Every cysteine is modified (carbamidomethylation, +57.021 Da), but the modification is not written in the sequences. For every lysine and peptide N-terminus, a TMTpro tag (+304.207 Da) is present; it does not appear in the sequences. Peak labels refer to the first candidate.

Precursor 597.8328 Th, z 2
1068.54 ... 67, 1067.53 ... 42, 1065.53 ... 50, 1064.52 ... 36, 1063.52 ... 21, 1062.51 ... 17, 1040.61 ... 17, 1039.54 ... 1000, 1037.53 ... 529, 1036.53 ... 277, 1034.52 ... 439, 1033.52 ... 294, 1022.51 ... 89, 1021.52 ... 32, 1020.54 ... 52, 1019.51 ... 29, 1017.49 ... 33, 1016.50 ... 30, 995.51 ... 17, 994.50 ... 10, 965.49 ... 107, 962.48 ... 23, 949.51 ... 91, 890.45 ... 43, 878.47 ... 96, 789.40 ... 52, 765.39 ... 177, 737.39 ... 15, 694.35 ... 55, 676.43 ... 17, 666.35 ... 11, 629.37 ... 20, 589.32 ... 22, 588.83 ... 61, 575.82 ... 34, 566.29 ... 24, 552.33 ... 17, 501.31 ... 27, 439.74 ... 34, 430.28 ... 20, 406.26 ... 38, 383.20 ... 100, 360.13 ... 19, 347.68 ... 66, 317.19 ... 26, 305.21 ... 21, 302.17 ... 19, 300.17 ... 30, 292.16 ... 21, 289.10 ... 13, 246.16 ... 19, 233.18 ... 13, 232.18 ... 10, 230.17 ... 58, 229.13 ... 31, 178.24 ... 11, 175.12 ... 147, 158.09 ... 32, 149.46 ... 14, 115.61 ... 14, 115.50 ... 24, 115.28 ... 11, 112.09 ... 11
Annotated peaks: 112.09 = R-NH3 immonium | 158.09 = y1-NH3 | 175.12 = y1 | 229.13 = y2-NH3 | 246.16 = y2 | 300.17 = y3-NH3 | 305.21 = tag ion | 317.19 = y3 | 360.13 = internal-CQA | 406.26 = b1 | 430.28 = y4 | 501.31 = y5 | 566.29 = b2 | 588.83 = parent-H2O++ | 589.32 = parent-NH3++ | 629.37 = y6 | 666.35 = a3 | 694.35 = b3 | 737.39 = a4 | 765.39 = b4 | 789.40 = y7 | 878.47 = b5 | 949.51 = b6 | 1020.54 = b7
First choice: TCQALAAR (99%)
PTMs: only the fixed ones
Chemical formula: C43[13C]7H88N14[15N]2O15S
Explained intensity: 23%
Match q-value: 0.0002
From protein: tRNA (adenine(58)-N(1))-methyltransferase catalytic subunit TRMT61A (TRMT61A, Q96FX7)
Location: 216-223
Taxon: Homo sapiens
Observed mass: 1193.651 Da

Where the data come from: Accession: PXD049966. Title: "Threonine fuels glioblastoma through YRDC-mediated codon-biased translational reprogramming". Derived from Homo sapiens. Proteolytic enzyme: trypsin. Note that the data were acquired on Orbitrap Fusion Lumos with HCD fragmentation.